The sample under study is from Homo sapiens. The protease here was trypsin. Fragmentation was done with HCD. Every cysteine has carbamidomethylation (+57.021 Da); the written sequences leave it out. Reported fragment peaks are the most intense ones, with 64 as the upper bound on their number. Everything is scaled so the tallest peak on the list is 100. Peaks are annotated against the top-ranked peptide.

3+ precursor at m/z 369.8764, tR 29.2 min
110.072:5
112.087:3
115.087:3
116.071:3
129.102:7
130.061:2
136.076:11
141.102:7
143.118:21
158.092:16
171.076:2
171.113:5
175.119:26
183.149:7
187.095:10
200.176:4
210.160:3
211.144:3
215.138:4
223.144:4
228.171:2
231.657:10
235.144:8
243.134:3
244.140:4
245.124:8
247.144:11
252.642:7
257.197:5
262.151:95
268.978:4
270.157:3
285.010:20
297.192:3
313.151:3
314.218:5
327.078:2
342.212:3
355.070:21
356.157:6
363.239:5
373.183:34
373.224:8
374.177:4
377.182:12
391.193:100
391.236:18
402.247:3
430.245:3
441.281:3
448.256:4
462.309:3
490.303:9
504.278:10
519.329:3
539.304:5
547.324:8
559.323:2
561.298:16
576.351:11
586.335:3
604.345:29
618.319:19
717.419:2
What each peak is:
175.119 → y_1
262.151 → y_2
391.193 → y_3
504.278 → y_4
252.642 → y_4++
561.298 → y_5
618.319 → y_6
228.171 → b_2
391.236 → b_3
490.303 → b_4
547.324 → b_5
604.345 → b_6
158.092 → y_1-NH3
244.140 → y_2-H2O
245.124 → y_2-NH3
373.183 → y_3-H2O
187.095 → y_3-H2O++
210.160 → b_2-H2O
211.144 → b_2-NH3
373.224 → b_3-H2O
586.335 → b_6-H2O
200.176 → a_2
363.239 → a_3
462.309 → a_4
519.329 → a_5
576.351 → a_6
143.118 → GL-CO internal
171.113 → GL internal
215.138 → LE-CO internal
243.134 → LE internal
377.182 → YVGG internal
112.087 → immonium R-NH3
136.076 → immonium Y
Likeliest peptide: KVYVGGLESR
Match probability: 0.99
Chemical formula: C49H82N14O15 | Calculated monoisotopic mass: 1106.6084 Da | Mass error: -0.9 ppm | Share of listed intensity explained: 75% | Cleavages seen: 8 of 9 | Protein match: Cyclic AMP-responsive element-binding protein 3 (CREB3, O43889) | Protein positions: 172-181 | Organism: Homo sapiens | Residues whose order the peaks leave open: K1-V2